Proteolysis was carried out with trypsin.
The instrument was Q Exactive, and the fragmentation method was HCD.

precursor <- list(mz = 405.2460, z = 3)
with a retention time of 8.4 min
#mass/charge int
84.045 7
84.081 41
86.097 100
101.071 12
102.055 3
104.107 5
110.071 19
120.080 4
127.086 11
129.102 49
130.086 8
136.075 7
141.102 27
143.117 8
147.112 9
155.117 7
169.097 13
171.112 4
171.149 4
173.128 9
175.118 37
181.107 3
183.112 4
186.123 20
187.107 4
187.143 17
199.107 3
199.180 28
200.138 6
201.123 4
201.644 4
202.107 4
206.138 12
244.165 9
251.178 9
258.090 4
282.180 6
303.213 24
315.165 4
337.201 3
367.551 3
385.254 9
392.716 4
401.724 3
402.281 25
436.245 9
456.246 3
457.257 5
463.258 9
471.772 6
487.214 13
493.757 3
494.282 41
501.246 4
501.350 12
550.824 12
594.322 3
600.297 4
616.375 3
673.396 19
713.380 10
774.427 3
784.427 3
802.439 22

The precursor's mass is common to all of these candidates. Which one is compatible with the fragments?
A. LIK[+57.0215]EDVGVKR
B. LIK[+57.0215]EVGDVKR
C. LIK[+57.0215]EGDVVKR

C, i.e. LIK[+57.0215]EGDVVKR.

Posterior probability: 0.90
Peak annotations:
84.045,imm. E-18
84.081,imm. K-17
86.097,imm. L/I
102.055,imm. E
175.118,y1
199.180,a2
201.644,y3^2+
251.178,y4^2+
303.213,y2
315.165,internal K[+57.0215]E
337.201,y6^2+
367.551,y9^3+
385.254,y3-17
392.716,y7-18^2+
401.724,y7^2+
402.281,y3
487.214,internal K[+57.0215]EGD
494.282,y8^2+
501.350,y4
550.824,y9^2+
616.375,y5
673.396,y6
713.380,b6
784.427,y7-18
802.439,y7